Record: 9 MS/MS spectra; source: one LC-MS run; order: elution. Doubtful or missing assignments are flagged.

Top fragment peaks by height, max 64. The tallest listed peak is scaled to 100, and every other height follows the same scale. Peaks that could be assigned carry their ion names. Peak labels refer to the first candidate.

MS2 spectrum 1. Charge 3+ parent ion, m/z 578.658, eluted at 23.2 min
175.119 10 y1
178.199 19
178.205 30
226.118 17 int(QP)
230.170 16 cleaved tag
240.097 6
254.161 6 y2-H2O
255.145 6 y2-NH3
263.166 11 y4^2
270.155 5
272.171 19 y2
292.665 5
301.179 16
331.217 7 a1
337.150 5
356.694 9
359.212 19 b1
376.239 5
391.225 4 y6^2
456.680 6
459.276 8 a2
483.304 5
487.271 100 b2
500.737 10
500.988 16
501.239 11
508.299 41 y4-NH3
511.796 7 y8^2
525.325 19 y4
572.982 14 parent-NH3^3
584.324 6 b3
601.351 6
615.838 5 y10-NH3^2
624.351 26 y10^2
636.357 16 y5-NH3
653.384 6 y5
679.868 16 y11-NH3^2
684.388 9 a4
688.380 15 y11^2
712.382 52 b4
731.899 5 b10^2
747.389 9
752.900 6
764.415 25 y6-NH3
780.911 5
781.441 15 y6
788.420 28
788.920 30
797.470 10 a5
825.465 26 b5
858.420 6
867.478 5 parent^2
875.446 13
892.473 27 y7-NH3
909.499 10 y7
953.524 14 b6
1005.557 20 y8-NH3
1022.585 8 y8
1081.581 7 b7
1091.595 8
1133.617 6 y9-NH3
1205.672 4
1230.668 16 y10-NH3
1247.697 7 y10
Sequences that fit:
1. (tmt)-EQPQLQQQPRPR - very strong, 99%
Organism: Mus musculus

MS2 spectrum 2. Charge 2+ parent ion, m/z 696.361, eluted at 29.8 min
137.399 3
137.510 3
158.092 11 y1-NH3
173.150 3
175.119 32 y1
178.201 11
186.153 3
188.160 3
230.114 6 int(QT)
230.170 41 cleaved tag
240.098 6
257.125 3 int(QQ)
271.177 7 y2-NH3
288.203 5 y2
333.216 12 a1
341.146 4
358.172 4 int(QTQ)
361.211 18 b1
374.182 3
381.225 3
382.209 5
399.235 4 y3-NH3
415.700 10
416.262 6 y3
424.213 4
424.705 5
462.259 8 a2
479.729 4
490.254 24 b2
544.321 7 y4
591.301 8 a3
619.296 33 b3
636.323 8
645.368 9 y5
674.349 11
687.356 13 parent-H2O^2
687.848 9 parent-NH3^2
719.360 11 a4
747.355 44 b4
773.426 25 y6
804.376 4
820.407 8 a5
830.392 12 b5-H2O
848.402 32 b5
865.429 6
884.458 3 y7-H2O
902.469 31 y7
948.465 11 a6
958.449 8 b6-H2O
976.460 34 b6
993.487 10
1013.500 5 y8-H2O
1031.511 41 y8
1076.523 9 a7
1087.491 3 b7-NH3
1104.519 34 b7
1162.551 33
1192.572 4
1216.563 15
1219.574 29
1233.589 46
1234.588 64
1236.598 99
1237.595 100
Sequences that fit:
1. (tmt)-MEEQTQQIR - very strong, 99%
Organism: Mus musculus

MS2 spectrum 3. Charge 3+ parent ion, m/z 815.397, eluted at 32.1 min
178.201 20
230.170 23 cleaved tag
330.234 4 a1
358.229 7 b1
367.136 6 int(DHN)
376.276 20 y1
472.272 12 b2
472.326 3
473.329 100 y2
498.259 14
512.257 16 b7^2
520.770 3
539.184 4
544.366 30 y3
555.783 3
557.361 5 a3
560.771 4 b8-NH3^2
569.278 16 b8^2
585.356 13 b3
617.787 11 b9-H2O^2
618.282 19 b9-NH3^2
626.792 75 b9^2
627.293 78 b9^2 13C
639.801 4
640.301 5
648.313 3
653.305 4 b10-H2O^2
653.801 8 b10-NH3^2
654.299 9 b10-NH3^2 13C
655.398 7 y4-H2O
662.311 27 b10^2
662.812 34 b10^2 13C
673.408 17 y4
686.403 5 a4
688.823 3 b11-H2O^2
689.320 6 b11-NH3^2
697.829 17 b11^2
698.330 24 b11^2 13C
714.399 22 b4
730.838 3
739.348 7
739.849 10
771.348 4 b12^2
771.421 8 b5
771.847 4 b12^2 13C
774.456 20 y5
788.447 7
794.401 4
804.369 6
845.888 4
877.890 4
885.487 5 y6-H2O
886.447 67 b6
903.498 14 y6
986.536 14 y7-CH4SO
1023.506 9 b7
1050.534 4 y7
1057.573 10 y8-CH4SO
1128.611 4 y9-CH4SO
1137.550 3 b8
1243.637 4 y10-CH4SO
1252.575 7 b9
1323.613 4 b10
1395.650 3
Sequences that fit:
1. (tmt)-QNLEGDHNDAAM(ox)ETEAPK(tmt) - very strong, 99%
Organism: Mus musculus

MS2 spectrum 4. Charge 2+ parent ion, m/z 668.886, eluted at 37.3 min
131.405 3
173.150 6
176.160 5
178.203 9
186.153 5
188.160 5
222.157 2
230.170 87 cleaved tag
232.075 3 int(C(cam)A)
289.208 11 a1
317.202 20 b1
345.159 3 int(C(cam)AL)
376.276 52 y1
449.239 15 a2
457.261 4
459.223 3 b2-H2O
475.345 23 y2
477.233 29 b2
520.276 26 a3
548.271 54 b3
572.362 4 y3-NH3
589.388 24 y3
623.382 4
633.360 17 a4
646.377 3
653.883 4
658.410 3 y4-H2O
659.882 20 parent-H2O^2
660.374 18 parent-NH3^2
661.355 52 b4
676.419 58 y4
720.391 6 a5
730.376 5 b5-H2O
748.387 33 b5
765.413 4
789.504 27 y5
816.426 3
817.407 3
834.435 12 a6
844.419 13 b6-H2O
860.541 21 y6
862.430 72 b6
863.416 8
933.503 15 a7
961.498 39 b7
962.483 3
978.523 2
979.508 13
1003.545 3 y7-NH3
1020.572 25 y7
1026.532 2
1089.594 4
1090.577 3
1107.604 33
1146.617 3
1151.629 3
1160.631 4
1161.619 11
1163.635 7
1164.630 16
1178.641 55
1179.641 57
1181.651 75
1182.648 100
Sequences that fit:
1. (tmt)-SC(cam)ALSNVK(tmt) - very strong, 99%
Organism: Mus musculus

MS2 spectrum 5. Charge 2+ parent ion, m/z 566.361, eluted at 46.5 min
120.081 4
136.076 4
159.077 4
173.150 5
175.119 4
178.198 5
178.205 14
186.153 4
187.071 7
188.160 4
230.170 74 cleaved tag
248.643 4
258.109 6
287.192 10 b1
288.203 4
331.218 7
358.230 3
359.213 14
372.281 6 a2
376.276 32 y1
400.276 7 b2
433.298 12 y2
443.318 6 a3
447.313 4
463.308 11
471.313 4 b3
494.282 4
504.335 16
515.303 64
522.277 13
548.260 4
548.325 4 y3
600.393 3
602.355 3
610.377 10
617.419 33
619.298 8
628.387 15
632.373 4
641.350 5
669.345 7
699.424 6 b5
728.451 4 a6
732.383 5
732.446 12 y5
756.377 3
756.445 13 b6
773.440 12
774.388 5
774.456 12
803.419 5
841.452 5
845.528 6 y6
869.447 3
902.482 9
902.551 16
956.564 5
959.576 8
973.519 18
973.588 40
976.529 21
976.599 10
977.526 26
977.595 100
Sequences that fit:
1. (tmt)-GIALDGK(tmt) - weak, 45%
2. (tmt)-GLALDGK(tmt) - weak, 45%
These differ only by I and L, which have the same mass.

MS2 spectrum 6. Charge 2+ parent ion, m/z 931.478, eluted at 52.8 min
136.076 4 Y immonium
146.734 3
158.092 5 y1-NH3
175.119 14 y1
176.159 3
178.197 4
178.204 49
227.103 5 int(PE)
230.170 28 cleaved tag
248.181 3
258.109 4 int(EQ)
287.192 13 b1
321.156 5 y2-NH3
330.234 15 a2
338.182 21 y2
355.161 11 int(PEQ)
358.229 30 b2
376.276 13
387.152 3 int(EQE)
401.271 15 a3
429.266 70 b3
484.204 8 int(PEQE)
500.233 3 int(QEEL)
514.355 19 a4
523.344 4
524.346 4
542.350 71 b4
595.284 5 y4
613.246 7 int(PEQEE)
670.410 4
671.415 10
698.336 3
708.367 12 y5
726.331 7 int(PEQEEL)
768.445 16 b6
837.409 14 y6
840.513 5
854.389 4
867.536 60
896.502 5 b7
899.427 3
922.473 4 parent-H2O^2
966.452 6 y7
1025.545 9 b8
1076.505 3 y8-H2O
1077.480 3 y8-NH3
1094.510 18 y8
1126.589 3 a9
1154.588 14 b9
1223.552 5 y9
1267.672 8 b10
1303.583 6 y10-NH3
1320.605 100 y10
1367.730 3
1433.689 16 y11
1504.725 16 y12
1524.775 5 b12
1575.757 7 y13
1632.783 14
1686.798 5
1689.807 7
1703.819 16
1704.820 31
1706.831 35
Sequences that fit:
1. (tmt)-GAALPEQEELQEYR - very strong, 99%
Organism: Mus musculus

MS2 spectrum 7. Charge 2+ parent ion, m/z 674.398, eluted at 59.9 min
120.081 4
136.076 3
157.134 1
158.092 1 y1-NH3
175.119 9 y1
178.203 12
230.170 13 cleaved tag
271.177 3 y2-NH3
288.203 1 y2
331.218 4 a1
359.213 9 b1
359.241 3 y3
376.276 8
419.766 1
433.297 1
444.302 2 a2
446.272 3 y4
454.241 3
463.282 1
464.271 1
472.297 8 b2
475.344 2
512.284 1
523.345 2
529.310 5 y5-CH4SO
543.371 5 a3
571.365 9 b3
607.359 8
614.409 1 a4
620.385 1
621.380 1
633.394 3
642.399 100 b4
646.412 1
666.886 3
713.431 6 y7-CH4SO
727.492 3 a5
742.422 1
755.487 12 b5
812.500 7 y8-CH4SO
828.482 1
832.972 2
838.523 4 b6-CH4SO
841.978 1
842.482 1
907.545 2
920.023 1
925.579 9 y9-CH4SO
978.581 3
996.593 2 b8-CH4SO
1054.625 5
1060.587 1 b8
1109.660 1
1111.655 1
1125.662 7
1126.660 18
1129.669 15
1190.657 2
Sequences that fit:
1. (tmt)-ELVALM(ox)SAIR - very strong, 99%
Organism: Mus musculus

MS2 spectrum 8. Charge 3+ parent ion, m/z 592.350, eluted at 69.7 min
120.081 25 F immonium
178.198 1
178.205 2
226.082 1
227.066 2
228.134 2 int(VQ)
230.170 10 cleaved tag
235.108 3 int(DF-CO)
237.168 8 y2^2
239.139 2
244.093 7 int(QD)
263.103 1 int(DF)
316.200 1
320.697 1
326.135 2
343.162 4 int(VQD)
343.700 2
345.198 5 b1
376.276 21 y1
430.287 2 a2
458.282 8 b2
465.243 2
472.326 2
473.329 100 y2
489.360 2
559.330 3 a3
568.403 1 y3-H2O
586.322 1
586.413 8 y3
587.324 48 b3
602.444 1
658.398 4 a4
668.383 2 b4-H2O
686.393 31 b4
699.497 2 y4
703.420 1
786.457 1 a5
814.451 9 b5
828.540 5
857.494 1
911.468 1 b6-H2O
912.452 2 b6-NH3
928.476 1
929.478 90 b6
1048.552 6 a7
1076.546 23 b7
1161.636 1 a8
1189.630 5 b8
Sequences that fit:
1. (tmt)-DIEVQDFLIPK(tmt) - very strong, 99%

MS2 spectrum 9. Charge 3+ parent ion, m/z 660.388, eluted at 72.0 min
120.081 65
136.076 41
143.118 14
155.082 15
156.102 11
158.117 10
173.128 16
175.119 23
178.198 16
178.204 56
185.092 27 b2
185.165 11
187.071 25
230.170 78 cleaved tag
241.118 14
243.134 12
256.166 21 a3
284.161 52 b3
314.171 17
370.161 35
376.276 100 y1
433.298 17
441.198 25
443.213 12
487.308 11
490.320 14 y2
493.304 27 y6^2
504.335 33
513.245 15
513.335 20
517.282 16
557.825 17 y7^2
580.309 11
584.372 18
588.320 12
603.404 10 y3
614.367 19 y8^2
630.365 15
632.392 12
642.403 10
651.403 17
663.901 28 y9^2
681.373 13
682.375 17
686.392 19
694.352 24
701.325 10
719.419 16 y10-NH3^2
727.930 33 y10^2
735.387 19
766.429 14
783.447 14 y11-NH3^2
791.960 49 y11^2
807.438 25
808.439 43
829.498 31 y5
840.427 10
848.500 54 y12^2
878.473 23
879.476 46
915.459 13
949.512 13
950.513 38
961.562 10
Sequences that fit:
1. (ac)-AAVLQQVLERPELNK(tmt) - very strong, 99%
Organism: Mus musculus

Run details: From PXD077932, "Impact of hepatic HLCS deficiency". This sample is of Mus musculus origin. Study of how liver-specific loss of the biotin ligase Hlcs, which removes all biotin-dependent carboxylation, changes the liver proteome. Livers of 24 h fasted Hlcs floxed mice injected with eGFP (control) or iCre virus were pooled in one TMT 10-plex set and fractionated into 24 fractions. The sample: run type: fraction series; material: liver; genotype: Hlcs floxed; time: 24 h fasted; tmt mix: eGFP-injected control and iCre-injected Hlcs liver knockout; fraction: 6. Digestion protease: trypsin. How were the spectra acquired? On Orbitrap Fusion Lumos, using HCD.